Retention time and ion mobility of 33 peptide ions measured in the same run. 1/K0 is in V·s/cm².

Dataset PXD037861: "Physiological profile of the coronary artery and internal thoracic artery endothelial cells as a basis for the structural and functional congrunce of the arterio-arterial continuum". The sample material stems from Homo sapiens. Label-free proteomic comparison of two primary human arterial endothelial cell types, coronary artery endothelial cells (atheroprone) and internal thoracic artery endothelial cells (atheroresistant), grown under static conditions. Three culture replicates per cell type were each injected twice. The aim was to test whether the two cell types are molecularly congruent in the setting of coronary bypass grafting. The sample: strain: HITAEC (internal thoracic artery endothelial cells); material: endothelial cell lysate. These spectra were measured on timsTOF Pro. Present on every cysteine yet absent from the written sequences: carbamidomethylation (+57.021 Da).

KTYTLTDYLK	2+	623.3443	23.2	0.981
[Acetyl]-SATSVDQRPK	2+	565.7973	8.5	0.925
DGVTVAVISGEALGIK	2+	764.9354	34.6	1.121
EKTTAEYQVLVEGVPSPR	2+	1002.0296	25.5	1.171
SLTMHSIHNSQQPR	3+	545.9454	9.7	0.856
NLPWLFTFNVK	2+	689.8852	43.3	0.998
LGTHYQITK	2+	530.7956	10.7	0.897
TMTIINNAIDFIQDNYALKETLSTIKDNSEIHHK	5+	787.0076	45.5	0.978
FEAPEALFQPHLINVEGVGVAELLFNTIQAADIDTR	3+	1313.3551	47.3	1.230
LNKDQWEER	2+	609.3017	10.3	0.936
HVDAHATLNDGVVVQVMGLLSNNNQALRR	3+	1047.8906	38.9	1.258
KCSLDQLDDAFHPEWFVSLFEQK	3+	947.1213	45.2	1.040
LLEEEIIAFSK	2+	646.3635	32.4	0.972
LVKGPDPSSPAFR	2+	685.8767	14.7	0.989
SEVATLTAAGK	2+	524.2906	13.0	0.864
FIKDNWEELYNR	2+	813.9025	24.9	1.090
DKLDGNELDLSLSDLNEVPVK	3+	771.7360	34.5	1.035
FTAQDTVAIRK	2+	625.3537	13.6	0.980
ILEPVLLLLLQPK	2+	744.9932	47.2	1.121
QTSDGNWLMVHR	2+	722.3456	20.2	1.013
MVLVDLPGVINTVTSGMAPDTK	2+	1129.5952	45.2	1.266
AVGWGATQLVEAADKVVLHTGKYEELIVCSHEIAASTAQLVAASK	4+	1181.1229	46.5	1.258
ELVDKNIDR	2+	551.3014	10.1	0.912
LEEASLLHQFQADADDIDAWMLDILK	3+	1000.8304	47.3	1.052
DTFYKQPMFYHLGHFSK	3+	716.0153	25.8	1.008
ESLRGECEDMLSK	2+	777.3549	14.8	1.036
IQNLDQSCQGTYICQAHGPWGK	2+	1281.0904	22.7	1.275
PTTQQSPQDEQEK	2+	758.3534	6.7	0.986
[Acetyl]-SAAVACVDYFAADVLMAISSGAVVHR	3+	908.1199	47.9	1.159
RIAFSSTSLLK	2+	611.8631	21.8	0.970
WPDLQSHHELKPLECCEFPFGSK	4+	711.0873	29.9	0.978
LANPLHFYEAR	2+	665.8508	24.1	1.029
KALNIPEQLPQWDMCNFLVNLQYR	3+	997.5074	43.5	1.049